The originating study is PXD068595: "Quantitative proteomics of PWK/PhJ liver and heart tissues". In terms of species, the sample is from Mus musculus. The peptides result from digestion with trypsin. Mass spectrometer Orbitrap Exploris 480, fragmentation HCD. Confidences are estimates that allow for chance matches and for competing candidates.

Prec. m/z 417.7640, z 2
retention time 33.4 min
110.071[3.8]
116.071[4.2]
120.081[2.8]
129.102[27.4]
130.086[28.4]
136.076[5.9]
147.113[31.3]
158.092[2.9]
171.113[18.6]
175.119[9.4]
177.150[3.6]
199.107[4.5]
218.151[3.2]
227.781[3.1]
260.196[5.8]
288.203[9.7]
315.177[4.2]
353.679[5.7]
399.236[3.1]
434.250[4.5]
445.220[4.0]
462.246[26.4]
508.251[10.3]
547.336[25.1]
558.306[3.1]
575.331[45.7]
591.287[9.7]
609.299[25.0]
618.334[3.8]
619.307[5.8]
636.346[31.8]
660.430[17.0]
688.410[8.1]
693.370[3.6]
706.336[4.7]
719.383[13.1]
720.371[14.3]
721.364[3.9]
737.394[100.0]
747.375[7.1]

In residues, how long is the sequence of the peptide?
Its length is 7 residues.

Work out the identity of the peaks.
y1	147.113
y2	260.196
b4	462.246
b5	575.331
b6	688.410
y1-18	129.102
y1-17	130.086
b4-17	445.220
b5-17	558.306
a4	434.250
a5	547.336
imm Y	136.076

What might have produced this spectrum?
1. RYAALLK (0.85)

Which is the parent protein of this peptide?
Leucine-rich PPR motif-containing protein, mitochondrial (Lrpprc, Q6PB66), residues 1356 to 1362.

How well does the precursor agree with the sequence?
The theoretical m/z is 417.7634, which gives an error of +1.3 ppm.

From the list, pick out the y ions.
y1 and y2.

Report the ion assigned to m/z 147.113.
The m/z 147.113 peak is y1, meaning the last residue (K), charge 1+.